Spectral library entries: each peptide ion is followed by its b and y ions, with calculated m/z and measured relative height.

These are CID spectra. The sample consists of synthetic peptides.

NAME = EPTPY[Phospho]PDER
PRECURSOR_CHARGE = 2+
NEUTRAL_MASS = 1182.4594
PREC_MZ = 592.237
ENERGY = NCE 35
304.162 (0.100) = y2;
419.188 (0.020) = y3;
428.665 (1.000) = y6++;
479.189 (0.230) = y7++;
516.241 (0.410) = y4;
527.716 (0.010) = y8++;
759.271 (0.020) = y5;
856.324 (0.090) = y6;
880.312 (0.040) = b7;
957.371 (0.020) = y7
//

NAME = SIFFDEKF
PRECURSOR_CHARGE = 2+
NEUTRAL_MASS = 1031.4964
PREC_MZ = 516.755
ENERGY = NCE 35
166.086 (0.400) = y1;
201.123 (0.200) = b2;
269.629 (0.020) = y4++;
294.181 (0.330) = y2;
343.163 (0.030) = y5++;
348.192 (0.440) = b3;
416.697 (0.240) = y6++;
423.224 (0.220) = y3;
434.216 (0.510) = b7++;
473.239 (0.110) = y7++;
495.260 (0.480) = b4;
538.251 (0.200) = y4;
610.287 (0.110) = b5;
685.319 (1.000) = y5;
739.330 (0.440) = b6;
832.388 (0.220) = y6;
867.425 (0.950) = b7
//

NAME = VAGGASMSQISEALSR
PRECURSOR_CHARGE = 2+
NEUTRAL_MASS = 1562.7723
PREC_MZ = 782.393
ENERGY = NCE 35
262.151 (0.140) = y2;
285.156 (0.010) = b4;
356.193 (0.070) = b5;
375.235 (0.150) = y3;
443.225 (0.020) = b6;
446.272 (0.270) = y4;
574.265 (0.170) = b7;
575.315 (0.270) = y5;
604.801 (0.020) = y11++;
640.319 (0.020) = y12++;
661.297 (0.040) = b8;
662.347 (0.770) = y6;
668.830 (0.090) = y13++;
697.341 (0.340) = y14++;
732.859 (0.140) = y15++;
775.431 (0.320) = y7;
789.356 (0.020) = b9;
902.440 (0.310) = b10;
903.489 (0.380) = y8;
989.472 (0.060) = b11;
990.521 (1.000) = y9;
1118.515 (0.140) = b12;
1121.562 (0.360) = y10;
1189.552 (0.110) = b13;
1208.594 (0.560) = y11;
1279.631 (0.060) = y12;
1302.636 (0.180) = b14;
1336.653 (0.020) = y13;
1389.668 (0.020) = b15;
1393.674 (0.040) = y14
//

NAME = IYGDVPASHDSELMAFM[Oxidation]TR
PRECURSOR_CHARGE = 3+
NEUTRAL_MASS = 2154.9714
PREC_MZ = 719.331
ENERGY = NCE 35
276.167 (0.020) = y2;
277.155 (0.050) = b2;
334.176 (0.020) = b3;
386.678 (0.020) = y6++;
423.202 (0.050) = y3;
443.220 (0.020) = y7++;
449.203 (0.020) = b4;
470.730 (0.030) = b9++;
507.741 (0.020) = y8++;
528.243 (0.030) = b10++;
548.271 (0.090) = b5;
551.257 (0.020) = y9++;
570.270 (0.200) = y4;
608.770 (0.020) = y10++;
636.281 (0.100) = b12++;
641.308 (0.210) = y5;
645.324 (0.060) = b6;
677.300 (0.030) = y11++;
692.823 (0.220) = b13++;
756.334 (0.030) = y13++;
758.343 (0.130) = b14++;
772.348 (0.140) = y6;
793.861 (0.190) = b15++;
803.393 (0.020) = b8;
804.861 (0.440) = y14++;
854.395 (0.170) = y15++;
867.396 (0.060) = b16++;
885.432 (0.060) = y7;
911.909 (0.090) = y16++;
940.452 (1.000) = b9;
991.437 (0.040) = b18++;
1014.475 (0.110) = y8;
1021.951 (0.180) = y18++;
1271.554 (0.030) = b12
//

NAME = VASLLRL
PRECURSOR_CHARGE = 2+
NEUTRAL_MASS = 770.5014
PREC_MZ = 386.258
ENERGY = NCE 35
132.102 (0.020) = y1;
171.113 (0.340) = b2;
258.145 (0.050) = b3;
288.203 (0.050) = y2;
301.205 (0.040) = y5++;
320.711 (0.130) = b6++;
371.229 (0.070) = b4;
401.287 (0.200) = y3;
484.313 (0.020) = b5;
514.371 (0.070) = y4;
601.403 (1.000) = y5;
640.414 (0.080) = b6;
672.440 (0.080) = y6
//

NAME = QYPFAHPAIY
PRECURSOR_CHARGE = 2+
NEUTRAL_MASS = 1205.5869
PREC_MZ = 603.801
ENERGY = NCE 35
182.081 (0.180) = y1;
292.129 (0.270) = b2;
295.165 (0.090) = y2;
421.203 (0.020) = b7++;
456.722 (0.030) = b8++;
458.240 (0.580) = y8++;
463.255 (0.260) = y4;
513.264 (0.330) = b9++;
539.771 (0.020) = y9++;
671.351 (0.060) = y6;
744.346 (0.090) = b6;
818.420 (0.040) = y7;
912.436 (0.030) = b8;
915.472 (1.000) = y8;
1025.520 (0.070) = b9
//